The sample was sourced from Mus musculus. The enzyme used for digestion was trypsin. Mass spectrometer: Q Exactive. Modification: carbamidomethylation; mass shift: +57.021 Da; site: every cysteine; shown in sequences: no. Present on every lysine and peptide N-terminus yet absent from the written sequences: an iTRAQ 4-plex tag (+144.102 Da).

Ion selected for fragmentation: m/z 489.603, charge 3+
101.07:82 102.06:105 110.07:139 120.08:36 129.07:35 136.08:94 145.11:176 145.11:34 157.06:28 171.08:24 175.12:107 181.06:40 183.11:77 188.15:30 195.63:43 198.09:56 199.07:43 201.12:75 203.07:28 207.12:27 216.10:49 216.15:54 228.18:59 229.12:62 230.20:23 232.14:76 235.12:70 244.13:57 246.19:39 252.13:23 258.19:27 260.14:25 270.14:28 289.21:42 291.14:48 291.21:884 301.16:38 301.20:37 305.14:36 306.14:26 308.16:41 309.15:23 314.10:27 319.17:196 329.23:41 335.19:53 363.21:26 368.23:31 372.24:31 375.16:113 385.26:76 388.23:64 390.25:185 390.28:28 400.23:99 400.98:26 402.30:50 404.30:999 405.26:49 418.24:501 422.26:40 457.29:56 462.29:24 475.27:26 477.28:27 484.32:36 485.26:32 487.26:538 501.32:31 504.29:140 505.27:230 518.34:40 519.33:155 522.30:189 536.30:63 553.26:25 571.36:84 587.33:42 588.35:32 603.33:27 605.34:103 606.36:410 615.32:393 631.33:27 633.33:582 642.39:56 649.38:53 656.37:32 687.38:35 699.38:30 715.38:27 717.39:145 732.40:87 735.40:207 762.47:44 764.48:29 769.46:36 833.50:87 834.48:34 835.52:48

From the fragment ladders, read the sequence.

For precursor m/z 489.603 and charge 3+: neutral mass 1465.787 Da.

Reading the y ions from the C-terminus, with water plus a proton (19.018) as the start:
y1 291.21: +272.19 = K(+144.10)
y2 404.30: +113.09 = L/I
y3 519.33: +115.03 = D
y4 606.36: +87.03 = S
y5 735.40: +129.04 = E
Beyond the last y ion, up to the whole peptide (MH+): 731.39 = a gap, not read here

b ladder as read from the N-terminus, with a proton (1.007) as the base:
b1 232.14: +231.13 = S with the terminal +144.10
b2 319.17: +87.03 = S
b3 418.24: +99.07 = V
b4 505.27: +87.03 = S
b5 633.33: +128.06 = Q
b6 732.40: +99.07 = V

The matched peptide reads SSVSQVESDLK and has a calculated mass of 1465.787 Da. The masses do not tell L from I, so that choice is not read from the ladders.

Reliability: confident
Assignments: Imm-Q 101.07; Imm-E 102.06; whole tag 145.11; internal SQ-H2O 198.09; internal VE-CO 201.12; internal SD 203.07; internal SQ 216.10; internal VE 229.12; b1 232.14; y1 291.21; b2-H2O 301.16; b2 319.17; a3 390.25; b3-H2O 400.23; y2 404.30; b3 418.24; a4 477.28; b4-H2O 487.26; y3-H2O 501.32; b4 505.27; y3 519.33; y4-H2O 588.35; a5 605.34; y4 606.36; b5-H2O 615.32; b5 633.33; b6-NH3 715.38; y5-H2O 717.39; b6 732.40; y5 735.40